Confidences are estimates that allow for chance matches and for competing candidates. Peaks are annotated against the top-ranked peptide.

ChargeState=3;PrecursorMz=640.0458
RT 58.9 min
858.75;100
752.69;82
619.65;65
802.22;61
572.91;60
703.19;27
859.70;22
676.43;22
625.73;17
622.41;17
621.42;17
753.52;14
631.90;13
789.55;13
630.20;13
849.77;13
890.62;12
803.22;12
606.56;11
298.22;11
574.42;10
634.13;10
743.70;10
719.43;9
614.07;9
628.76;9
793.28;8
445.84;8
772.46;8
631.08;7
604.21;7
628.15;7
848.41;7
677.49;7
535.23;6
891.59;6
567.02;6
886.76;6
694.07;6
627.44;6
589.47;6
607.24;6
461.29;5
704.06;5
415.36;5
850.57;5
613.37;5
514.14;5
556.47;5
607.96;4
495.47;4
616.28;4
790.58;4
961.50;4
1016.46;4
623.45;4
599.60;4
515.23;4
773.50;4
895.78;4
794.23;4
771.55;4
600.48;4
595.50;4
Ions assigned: 298.22 = b3-18; 415.36 = b4; 445.84 = y8(2+); 461.29 = y4; 495.47 = y9(2+); 572.91 = y16(3+); 574.42 = y11(2+); 589.47 = y5; 606.56 = y17(3+); 634.13 = parent-18(3+); 676.43 = y6; 677.49 = y6+i; 703.19 = y13(2+); 752.69 = y14(2+); 772.46 = y7-17; 773.50 = y7-17+i; 789.55 = y7; 790.58 = y7+i; 802.22 = y15(2+); 849.77 = y16-18(2+); 858.75 = y16(2+); 886.76 = b17(2+); 890.62 = y8; 891.59 = y8+i
Potential peptides:
* TTLVVKEGTVTLSKNISK (confidence 0.99)
Elemental formula: C84H152N22O28
Calculated monoisotopic mass: 1917.1146 Da
Precursor mass error: +0.5 ppm
Explained intensity: 58%
Bonds covered: 13 of 17
From protein: Outer surface protein A (ospA, P0CL66)
Residues: 176-193
Species: Borreliella burgdorferi
Measured neutral mass: 1917.116 Da

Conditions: The sample material stems from Borreliella burgdorferi. The proteins had been digested by trypsin. Tandem mass spectra were obtained on LTQ Orbitrap Velos by means of CID fragmentation. Fragment masses are of low resolution, good to about 0.5 m/z.